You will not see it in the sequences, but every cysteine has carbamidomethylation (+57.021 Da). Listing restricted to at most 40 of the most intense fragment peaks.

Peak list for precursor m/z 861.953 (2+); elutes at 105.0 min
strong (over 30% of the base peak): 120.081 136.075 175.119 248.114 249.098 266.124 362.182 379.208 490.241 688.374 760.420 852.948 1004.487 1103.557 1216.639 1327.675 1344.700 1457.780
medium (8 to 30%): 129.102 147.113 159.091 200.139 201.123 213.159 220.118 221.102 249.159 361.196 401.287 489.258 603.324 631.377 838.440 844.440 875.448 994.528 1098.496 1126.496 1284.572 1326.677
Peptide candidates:
1) QHLQLVEDETELLR, 99%
Formula: C74H123N21O26
Monoisotopic mass: 1721.8948 Da
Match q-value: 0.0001
Protein match: Microtubule cross-linking factor 3 (Mtcl3, Q6NZL0)
Ion assignments: y1 175.119; internal LV 213.159; b2-H2O 248.114; b2-NH3 249.098; b2 266.124; b3-H2O 361.196; b3-NH3 362.182; b3 379.208; y3 401.287; b4-H2O 489.258; b4-NH3 490.241; b5-NH3 603.324; y5 631.377; y6 760.420; parent-H2O²⁺ 852.948; y7 875.448; y8 1004.487; y9 1103.557; y10 1216.639; y11-H2O 1326.677; y11-NH3 1327.675; y11 1344.700; y12 1457.780

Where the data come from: The specimen is from Mus musculus. Recorded for this sample: genotype: wild type. The digest was prepared with trypsin. Acquisition: HCD on Q Exactive Plus.